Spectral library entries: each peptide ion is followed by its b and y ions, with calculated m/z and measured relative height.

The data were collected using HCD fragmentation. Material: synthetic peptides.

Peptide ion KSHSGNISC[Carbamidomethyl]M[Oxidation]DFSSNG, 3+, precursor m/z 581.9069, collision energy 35
190.082 290 y2+
216.134 60 b2+
249.127 10 b5++
277.114 70 y3+
306.148 80 b6++
353.193 110 b3+
362.690 180 b7++
364.146 30 y4+
406.206 140 b8++
440.225 60 b4+
486.222 190 b9++
497.247 40 b5+
559.740 130 b10++
611.290 220 b6+
617.253 999 b11++
690.787 110 b12++
724.374 220 b7+
734.303 70 b13++
811.406 110 b8+
971.436 50 b9+
1233.499 20 b11+

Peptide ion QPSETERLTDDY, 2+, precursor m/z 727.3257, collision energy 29
182.081 330 y1+
297.108 350 y2+
313.151 20 b3+
412.135 90 y3+
442.193 20 b4+
513.183 100 y4+
626.267 60 y5+
782.368 200 y6+
828.385 110 b7+
911.411 250 y7+
941.469 100 b8+
1012.458 999 y8+
1042.516 160 b9+
1141.501 450 y9+
1157.543 100 b10+
1272.570 60 b11+

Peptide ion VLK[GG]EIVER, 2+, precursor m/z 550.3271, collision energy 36
175.119 220 y1+
213.160 100 b2+
304.162 120 y2+
403.230 220 y3+
444.251 170 y6++
455.298 150 b3+
463.271 10 b7++
500.793 180 y7++
516.314 410 y4+
584.340 40 b4+
645.357 949 y5+
697.424 10 b5+
887.495 999 y6+
1000.579 180 y7+

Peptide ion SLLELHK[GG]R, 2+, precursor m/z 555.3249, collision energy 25
175.119 230 y1+
201.123 430 b2+
314.207 250 b3+
398.725 170 y5++
417.257 250 y2+
443.250 380 b4+
455.267 999 y6++
511.809 110 y7++
554.316 819 y3+
556.334 80 b5+
667.400 500 y4+
693.393 80 b6+
796.442 649 y5+
909.526 410 y6+
935.531 120 b7+

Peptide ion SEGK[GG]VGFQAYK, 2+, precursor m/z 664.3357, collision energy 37
147.113 390 y1+
217.082 390 b2+
274.103 60 b3+
310.176 549 y2+
381.213 470 y3+
474.233 20 b8++
509.272 200 y4+
516.241 120 b4+
527.788 30 y8++
615.310 50 b5+
656.340 160 y5+
672.331 10 b6+
713.362 999 y6+
812.430 799 y7+
819.400 10 b7+
947.458 10 b8+
1018.495 10 b9+
1054.568 50 y8+
1111.589 110 y9+

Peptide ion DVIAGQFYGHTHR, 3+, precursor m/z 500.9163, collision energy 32
175.119 330 y1+
215.103 569 b2+
275.646 30 y4++
304.157 30 y5++
312.178 120 y2+
328.187 110 b3+
385.688 90 y6++
399.224 20 b4+
413.226 180 y3+
459.222 230 y7++
523.252 70 y8++
550.284 160 y4+
551.763 669 y9++
587.281 999 y10++
607.306 559 y5+
643.823 480 y11++
770.369 500 y6+
917.438 390 y7+
1045.496 30 y8+
1102.518 90 y9+

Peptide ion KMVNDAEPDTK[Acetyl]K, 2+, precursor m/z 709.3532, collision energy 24
147.113 320 y1+
260.143 170 b2+
317.218 220 y2+
359.211 240 b3+
418.266 569 y3+
588.281 410 b5+
630.346 999 y5+
645.306 70 y11++
659.318 90 b6+
759.388 220 y6+
788.361 649 b7+
830.425 519 y7+
945.452 190 y8+
1000.440 539 b9+
1059.495 470 y9+
1101.488 80 b10+
1158.564 669 y10+
1271.594 270 b11+
1289.604 549 y11+

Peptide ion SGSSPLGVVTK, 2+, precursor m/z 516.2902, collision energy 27
145.061 230 b2+
147.113 50 y1+
232.093 180 b3+
248.160 100 y2+
319.125 100 b4+
347.229 170 y3+
357.231 599 y7++
400.747 170 y8++
416.178 10 b5+
444.263 20 y9++
446.297 20 y4+
503.319 170 y5+
529.262 20 b6+
616.403 90 y6+
685.352 30 b8+
713.456 999 y7+
784.420 10 b9+
800.488 210 y8+
887.520 120 y9+
944.541 30 y10+

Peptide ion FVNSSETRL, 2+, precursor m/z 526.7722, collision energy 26
247.144 300 b2+
361.187 70 b3+
389.251 40 y3+
403.704 40 y7++
448.219 20 b4+
453.238 30 y8++
461.225 20 b8++
605.325 140 y5+
692.357 210 y6+
806.400 999 y7+
905.469 60 y8+

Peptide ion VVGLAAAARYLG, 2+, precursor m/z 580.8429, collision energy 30
189.123 60 y2+
199.144 480 b2+
256.166 619 b3+
352.187 10 y3+
369.250 100 b4+
405.253 60 b9++
440.287 50 b5+
486.785 20 b10++
508.288 60 y4+
511.324 30 b6+
579.325 180 y5+
582.361 10 b7+
650.362 390 y6+
721.399 689 y7+
792.436 969 y8+
809.499 40 b9+
905.520 100 y9+
962.542 999 y10+
972.562 70 b10+
1061.610 60 y11+

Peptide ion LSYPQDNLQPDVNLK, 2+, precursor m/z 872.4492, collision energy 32
147.113 90 y1+
201.123 50 b2+
260.197 100 y2+
374.240 180 y3+
473.308 180 y4+
588.335 30 y5+
642.333 10 y11++
685.388 999 y6+
690.859 629 y12++
704.325 10 b6+
772.391 150 y13++
813.446 100 y7+
926.531 80 y8+
931.452 10 b8+
1040.573 120 y9+
1059.510 10 b9+
1155.600 200 y10+
1283.659 60 y11+
1380.712 210 y12+

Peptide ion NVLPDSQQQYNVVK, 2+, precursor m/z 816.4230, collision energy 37
147.113 130 y1+
214.119 999 b2+
246.181 150 y2+
327.203 230 b3+
345.250 40 y3+
459.293 110 y4+
622.356 150 y5+
653.325 70 y11++
750.414 80 y6+
878.473 80 y7+
1006.532 20 y8+
1093.564 120 y9+
1173.553 20 b10+
1208.591 70 y10+
1305.643 240 y11+
1418.727 20 y12+

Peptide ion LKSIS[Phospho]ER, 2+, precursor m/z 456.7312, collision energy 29
175.119 260 y1+
242.186 849 b2+
304.162 340 y2+
329.218 140 b3+
400.189 549 y6++
471.160 130 y3+
671.276 999 y5+
799.371 110 y6+

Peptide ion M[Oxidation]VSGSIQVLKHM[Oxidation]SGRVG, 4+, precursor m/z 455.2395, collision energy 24
247.111 150 b2+
311.652 75 y6++
334.143 25 b3+
367.206 25 y10+++
380.182 125 y7++
409.892 50 y11+++
444.229 200 y8++
447.587 50 y12+++
475.262 75 y5+
476.598 50 y13+++
478.197 275 b5+
495.605 125 y14+++
500.771 649 y9++
524.616 699 y15+++
550.306 999 y10++
557.638 125 y16+++
591.281 75 b6+
614.335 475 y11++
622.298 50 y6+
670.877 25 y12++
719.339 50 b7+
759.357 75 y7+